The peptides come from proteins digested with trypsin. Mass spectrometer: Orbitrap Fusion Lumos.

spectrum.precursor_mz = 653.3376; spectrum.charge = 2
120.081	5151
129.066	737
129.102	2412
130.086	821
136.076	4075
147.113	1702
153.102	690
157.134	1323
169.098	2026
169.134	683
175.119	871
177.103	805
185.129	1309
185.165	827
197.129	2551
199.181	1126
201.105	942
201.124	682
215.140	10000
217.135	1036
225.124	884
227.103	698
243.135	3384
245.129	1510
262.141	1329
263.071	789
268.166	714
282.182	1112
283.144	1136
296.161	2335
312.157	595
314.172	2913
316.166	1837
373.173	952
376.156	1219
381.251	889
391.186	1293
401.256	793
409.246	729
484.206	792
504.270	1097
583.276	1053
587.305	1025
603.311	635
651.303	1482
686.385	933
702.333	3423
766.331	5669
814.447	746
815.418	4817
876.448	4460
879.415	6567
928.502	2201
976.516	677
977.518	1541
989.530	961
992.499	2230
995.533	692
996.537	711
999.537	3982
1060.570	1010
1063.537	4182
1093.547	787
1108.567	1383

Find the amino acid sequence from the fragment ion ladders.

Since the precursor at m/z 653.3376 has charge 2+, its neutral mass is 1304.661 Da.

We read the y series from the C-terminus, starting from water plus a proton (19.018):
y1 147.113: +128.095 = K
y2 262.141: +115.028 = D
y3 391.186: +129.045 = E
y4 504.270: +113.084 = L/I
y5 651.303: +147.033 = M(+15.99)
y6 766.331: +115.028 = D
y7 879.415: +113.084 = L/I
y8 992.499: +113.084 = L/I
y9 1063.537: +71.038 = A
MH+ minus the last y ion: 242.13 = a mass that would fit E + L/I, or K + N

b ions: N-terminus first, starting mass one proton (1.007):
b2 243.135: +242.128 = a mass that would fit E + L/I, or K + N
b3 314.172: +71.037 = A

These steps get as far as {242.128}ALLDM[+15.9949]LEDK, leaving the gaps open. L is written for L/I.

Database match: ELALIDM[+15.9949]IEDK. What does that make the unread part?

242.128: EL, 242.127 by calculation
Calculated mass 1304.653 Da; observed 1304.661 Da.

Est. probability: 0.99
Labelled peaks: 129.102 [y1-18], 130.086 [y1-17], 147.113 [y1], 157.134 [int(LA-28)], 185.129 [int(LA)], 215.140 [a2], 225.124 [b2-18], 243.135 [b2], 262.141 [y2], 263.071 [int(DM[+15.9949])], 296.161 [b3-18], 314.172 [b3], 373.173 [y3-18], 376.156 [int(IDM[+15.9949])], 391.186 [y3], 409.246 [b4-18], 504.270 [y4], 587.305 [y5-64], 651.303 [y5], 702.333 [y6-64], 766.331 [y6], 815.418 [y7-64], 879.415 [y7], 928.502 [y8-64], 992.499 [y8], 999.537 [y9-64], 1063.537 [y9]